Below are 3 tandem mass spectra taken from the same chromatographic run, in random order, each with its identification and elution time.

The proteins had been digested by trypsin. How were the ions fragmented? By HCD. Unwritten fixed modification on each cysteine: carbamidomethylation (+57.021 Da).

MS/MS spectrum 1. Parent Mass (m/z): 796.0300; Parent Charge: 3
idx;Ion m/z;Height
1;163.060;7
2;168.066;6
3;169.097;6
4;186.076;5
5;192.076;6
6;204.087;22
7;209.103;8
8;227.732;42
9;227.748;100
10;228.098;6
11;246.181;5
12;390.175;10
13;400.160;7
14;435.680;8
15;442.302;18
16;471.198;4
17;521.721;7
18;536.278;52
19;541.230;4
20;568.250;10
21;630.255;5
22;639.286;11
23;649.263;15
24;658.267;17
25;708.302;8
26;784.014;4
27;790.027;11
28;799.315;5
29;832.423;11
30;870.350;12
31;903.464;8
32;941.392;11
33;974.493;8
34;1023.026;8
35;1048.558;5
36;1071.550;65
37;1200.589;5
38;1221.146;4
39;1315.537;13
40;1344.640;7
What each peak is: 169.097 -> int(PA) | 209.103 -> b2 | 246.181 -> y2 | 400.160 -> b9^2 | 435.680 -> b10^2 | 442.302 -> y4 | 471.198 -> b11^2 | 521.721 -> b12^2 | 536.278 -> y10^2 | 541.230 -> b13-18^2 | 568.250 -> b7 | 630.255 -> int(PAATCE) | 639.286 -> b8 | 649.263 -> b15-18^2 | 658.267 -> b15^2 | 790.027 -> p-18^3 | 799.315 -> b9 | 832.423 -> y7 | 870.350 -> b10 | 903.464 -> y8 | 941.392 -> b11 | 974.493 -> y9 | 1071.550 -> y10 | 1200.589 -> y11 | 1315.537 -> b15 | 1344.640 -> y13
Best match: AHSSGGAACAATGSEPAATCEPVVK [0.99]
tR = 23.1 min

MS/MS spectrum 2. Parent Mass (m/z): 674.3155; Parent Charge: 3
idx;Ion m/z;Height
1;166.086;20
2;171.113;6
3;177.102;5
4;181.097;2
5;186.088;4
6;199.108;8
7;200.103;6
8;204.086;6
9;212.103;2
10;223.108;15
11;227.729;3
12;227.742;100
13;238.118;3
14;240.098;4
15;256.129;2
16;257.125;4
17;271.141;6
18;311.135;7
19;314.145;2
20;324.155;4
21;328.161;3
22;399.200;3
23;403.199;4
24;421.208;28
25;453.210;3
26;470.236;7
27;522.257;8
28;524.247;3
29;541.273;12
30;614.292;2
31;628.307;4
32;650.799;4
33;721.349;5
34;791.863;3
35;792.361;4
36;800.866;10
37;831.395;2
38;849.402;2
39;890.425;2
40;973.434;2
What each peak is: 166.086 -> y1 | 223.108 -> y2 | 238.118 -> int(PTG-18) | 256.129 -> int(PTG) | 271.141 -> b3 | 314.145 -> int(QGQ) | 324.155 -> y3 | 328.161 -> int(AQQ) | 399.200 -> b4 | 403.199 -> y4-18 | 421.208 -> y4 | 453.210 -> b5-17 | 470.236 -> b5 | 522.257 -> y5 | 524.247 -> b6-17 | 541.273 -> b6 | 628.307 -> b7 | 721.349 -> y7 | 831.395 -> y8-18 | 849.402 -> y8
Best match: AAQQAASSSGQGQQAQTPTGF [0.99]
tR = 26.4 min

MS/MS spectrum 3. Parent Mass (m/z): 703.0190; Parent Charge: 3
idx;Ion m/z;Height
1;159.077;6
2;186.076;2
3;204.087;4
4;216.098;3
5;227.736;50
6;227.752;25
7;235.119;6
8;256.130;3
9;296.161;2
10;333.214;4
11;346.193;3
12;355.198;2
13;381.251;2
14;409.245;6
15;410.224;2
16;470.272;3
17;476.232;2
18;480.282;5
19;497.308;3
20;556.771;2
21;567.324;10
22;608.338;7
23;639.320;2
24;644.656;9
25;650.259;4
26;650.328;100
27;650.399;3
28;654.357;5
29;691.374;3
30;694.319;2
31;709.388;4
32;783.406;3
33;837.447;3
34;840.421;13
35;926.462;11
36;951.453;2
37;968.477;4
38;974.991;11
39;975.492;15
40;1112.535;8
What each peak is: 159.077 -> b2 | 256.130 -> b3 | 296.161 -> int(PPT) | 333.214 -> y3 | 409.245 -> int(PPTL) | 470.272 -> y4 | 476.232 -> y9-17^2 | 480.282 -> int(PPTLA) | 556.771 -> y11^2 | 608.338 -> int(PPTLAQ) | 650.328 -> y19^3 | 654.357 -> y6 | 783.406 -> y7 | 840.421 -> y8 | 926.462 -> y18^2 | 951.453 -> y9-17 | 968.477 -> y9 | 974.991 -> y19^2 | 975.492 -> y19^2 iso1 | 1112.535 -> y11
Best match: SAPPTLAQTQGSQGESPHSVK [0.99]
tR = 22.1 min